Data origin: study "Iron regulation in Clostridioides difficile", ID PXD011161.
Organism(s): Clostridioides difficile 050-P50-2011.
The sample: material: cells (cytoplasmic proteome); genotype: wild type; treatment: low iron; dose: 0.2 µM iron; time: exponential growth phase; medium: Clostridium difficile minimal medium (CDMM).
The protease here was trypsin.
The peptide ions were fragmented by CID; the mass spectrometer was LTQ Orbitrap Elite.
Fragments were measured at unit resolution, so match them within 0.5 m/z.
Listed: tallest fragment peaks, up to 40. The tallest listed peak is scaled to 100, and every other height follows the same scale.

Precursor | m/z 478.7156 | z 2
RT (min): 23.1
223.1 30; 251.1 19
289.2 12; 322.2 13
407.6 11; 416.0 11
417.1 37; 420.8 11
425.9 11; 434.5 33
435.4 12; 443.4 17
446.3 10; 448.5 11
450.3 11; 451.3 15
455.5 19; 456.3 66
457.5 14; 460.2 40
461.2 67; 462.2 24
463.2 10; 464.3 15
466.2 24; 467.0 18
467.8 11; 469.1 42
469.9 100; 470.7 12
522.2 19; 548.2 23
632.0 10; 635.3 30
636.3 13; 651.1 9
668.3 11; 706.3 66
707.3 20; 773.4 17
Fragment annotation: 223.1 -> a2; 251.1 -> b2; 289.2 -> y3; 322.2 -> b3; 417.1 -> y5; 469.9 -> p-18^2; 522.2 -> b5-18; 548.2 -> y6; 635.3 -> y7; 636.3 -> y7 iso1; 668.3 -> b7; 706.3 -> y8
ID: SYASMGAGGR (0.99)
Mods: none
Precursor error: -1.6 ppm
Intensity explained: 39%
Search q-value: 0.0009
Neutral mass: 955.417 Da
Order not fixed by the main ion series: S1-Y2, G6-A7, G8-R10